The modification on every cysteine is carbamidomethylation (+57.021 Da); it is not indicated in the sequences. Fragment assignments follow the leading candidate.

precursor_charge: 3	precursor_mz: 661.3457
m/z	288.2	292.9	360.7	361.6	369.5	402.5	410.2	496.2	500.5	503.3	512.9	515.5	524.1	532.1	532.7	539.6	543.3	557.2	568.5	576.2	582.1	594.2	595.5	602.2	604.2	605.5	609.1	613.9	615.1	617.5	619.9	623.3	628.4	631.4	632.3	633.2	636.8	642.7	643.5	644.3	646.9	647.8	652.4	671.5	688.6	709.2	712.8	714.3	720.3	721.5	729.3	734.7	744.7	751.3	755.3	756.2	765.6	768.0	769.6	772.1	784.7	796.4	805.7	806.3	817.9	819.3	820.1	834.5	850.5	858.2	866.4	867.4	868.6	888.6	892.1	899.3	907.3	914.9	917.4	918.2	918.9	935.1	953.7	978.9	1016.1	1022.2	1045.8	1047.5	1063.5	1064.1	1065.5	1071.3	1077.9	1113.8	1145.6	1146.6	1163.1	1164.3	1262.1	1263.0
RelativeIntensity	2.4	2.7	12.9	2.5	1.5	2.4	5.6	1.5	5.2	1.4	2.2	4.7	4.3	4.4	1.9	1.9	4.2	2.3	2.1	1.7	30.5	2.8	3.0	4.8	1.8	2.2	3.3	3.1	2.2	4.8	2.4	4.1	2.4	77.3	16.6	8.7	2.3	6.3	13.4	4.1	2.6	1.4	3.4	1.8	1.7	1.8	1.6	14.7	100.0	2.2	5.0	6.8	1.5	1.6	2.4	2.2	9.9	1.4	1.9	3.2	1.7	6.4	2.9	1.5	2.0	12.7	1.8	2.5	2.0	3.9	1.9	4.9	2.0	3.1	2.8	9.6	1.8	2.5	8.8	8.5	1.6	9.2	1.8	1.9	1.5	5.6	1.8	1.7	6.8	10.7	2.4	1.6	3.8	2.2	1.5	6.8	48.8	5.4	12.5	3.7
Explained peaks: b9++ 582.1, y10++ 605.5, b5 609.1, b10++ 631.4, y6 720.3, y6 13C 721.5, b6 772.1, y7 819.3, y7 13C 820.1, y14++ 899.3, b7 935.1, b8 1064.1, b9 1163.1
Suggested sequence: AIYFNYYEVVPVYITK
ID confidence: near certain
Formula: C99H140N18O25
Theoretical neutral mass: 1981.0237 Da
Matched intensity: 48%
Bond coverage: 7 of 15
Source protein: D-alanine--D-alanine ligase (ddl, A0A2T5IF54)
Neutral mass: 1981.015 Da
Residues the ladder does not order: A1-I2, Y3-N5, P11-K16

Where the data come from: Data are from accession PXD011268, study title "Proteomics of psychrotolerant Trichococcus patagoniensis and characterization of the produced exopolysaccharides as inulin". The sample under study is from Trichococcus patagoniensis. Conditions of this sample: strain: DSM 18806T; material: cells; treatment: growth at 30 °C; extract: French press lysate, in-gel tryptic digest; fraction: gel slice b. The digesting enzyme was trypsin. Peptides were fragmented with CID and the spectra were recorded on LTQ Orbitrap. Fragment masses are of low resolution, good to about 0.5 m/z.